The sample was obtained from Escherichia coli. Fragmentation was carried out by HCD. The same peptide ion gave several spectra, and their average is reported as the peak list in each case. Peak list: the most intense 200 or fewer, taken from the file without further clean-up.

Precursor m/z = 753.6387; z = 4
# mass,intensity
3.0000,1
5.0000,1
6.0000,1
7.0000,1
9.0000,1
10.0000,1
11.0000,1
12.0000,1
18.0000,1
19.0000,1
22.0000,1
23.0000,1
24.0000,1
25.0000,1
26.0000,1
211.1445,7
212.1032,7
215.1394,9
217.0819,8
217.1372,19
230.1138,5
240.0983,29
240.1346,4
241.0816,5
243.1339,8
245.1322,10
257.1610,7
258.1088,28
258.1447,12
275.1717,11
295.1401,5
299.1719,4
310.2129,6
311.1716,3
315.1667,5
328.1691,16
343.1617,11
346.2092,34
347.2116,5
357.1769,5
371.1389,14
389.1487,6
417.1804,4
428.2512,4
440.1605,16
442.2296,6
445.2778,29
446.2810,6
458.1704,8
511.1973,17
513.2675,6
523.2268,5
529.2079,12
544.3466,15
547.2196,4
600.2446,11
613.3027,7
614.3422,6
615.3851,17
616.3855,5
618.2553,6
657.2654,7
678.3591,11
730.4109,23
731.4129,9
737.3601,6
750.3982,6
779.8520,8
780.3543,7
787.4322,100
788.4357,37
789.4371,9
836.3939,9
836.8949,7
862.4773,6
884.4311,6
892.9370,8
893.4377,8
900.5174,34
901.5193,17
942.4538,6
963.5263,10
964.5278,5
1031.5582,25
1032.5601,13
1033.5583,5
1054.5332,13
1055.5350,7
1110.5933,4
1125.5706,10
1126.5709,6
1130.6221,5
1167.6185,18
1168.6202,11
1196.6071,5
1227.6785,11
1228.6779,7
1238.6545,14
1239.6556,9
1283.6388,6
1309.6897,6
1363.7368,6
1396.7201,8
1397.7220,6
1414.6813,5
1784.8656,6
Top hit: EQMSAAGFTLAGADHAIIPVMLGDAVVAQK (prob. 0.99)
Molecular formula: C132H215N35O41S2
Intensity explained: 73%
From protein: 2-amino-3-ketobutyrate coenzyme A ligase (kbl, P0AB77)
Location: 311-340
Organism: Escherichia coli
Stretches of unproven order: E1-Q2, S4-A5, G7-A16, Q29-K30
Fragment matches:
211.1445  int IP
215.1394  int TL
217.1372  int ML-CO
230.1138  a(2)
240.0983  b(2)-H2O
241.0816  b(2)-NH3
245.1322  int ML
257.1610  y(2)-H2O
258.1088  b(2)
258.1447  y(2)-NH3
275.1717  y(2)
299.1719  int VAQ
310.2129  int IPV
328.1691  int PVM
343.1617  int GDAV
346.2092  y(3)
347.2116  y(3) isotope
357.1769  int LGDA
371.1389  b(3)-H2O
389.1487  b(3)
417.1804  int MLGD
428.2512  y(4)-NH3
445.2778  y(4)
446.2810  y(4) isotope
458.1704  b(4)-H2O
529.2079  b(5)-H2O
544.3466  y(5)
547.2196  b(5)
600.2446  b(6)-H2O
613.3027  int PVMLGD
614.3422  y(12)++
615.3851  y(6)
616.3855  y(6) isotope
618.2553  b(6)
657.2654  b(7)-H2O
730.4109  y(7)
731.4129  y(7) isotope
779.8520  b(16)++
780.3543  b(16)++ isotope
787.4322  y(8)
788.4357  y(8) isotope
789.4371  y(8) 2nd isotope
836.3939  b(17)++
836.8949  b(17)++ isotope
884.4311  b(18)-NH3++
892.9370  b(18)++
893.4377  b(18)++ isotope
900.5174  y(9)
901.5193  y(9) isotope
1031.5582  y(10)
1032.5601  y(10) isotope
1033.5583  y(10) 2nd isotope
1130.6221  y(11)
1227.6785  y(12)
1228.6779  y(12) isotope
1784.8656  b(18)